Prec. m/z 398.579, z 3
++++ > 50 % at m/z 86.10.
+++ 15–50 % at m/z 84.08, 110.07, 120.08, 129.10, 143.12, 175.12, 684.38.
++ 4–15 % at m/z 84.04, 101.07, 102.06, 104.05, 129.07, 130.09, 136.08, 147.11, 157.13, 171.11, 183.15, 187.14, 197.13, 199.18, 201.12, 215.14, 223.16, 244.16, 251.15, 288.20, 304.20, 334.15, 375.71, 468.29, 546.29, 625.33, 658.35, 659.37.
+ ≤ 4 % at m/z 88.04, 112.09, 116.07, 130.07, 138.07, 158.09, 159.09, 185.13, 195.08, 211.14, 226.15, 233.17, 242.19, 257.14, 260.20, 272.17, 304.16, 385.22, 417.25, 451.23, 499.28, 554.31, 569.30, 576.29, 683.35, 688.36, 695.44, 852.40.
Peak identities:
- 86.10: immonium L/I
- 129.10: y1-H2O
- 84.08: immonium K-NH3
- 101.07: a2
- 244.16: y2
- 84.04: immonium E-H2O
- 147.11: y1
- 130.09: y1-NH3
- 129.07: b2
- 102.06: immonium E
- 468.29: y4-NH3
- 499.28: b5
- 226.15: y2-H2O
- 695.44: y6
Possible peptides:
1. GALKEPIQLPK	45%
2. GALKEPLQLPK	45%
Measured neutral mass: 1192.715 Da

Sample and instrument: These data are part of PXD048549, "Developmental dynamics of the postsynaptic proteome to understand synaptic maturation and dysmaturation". Species listed for the study: Callithrix jacchus and Mus musculus. The study tracks how the protein composition of the postsynaptic density changes during brain development in mice (2 to 12 weeks) and common marmosets (0 to 24 months) using label-free proteomics of purified postsynaptic density fractions. This dataset holds a single marmoset brain run, so it supports no within-dataset comparison. Conditions of this sample: health: normal; time: adult; extract: postsynaptic density fraction. Peptides were produced with trypsin as the protease. Note that the data were acquired on Q Exactive HF-X with HCD fragmentation.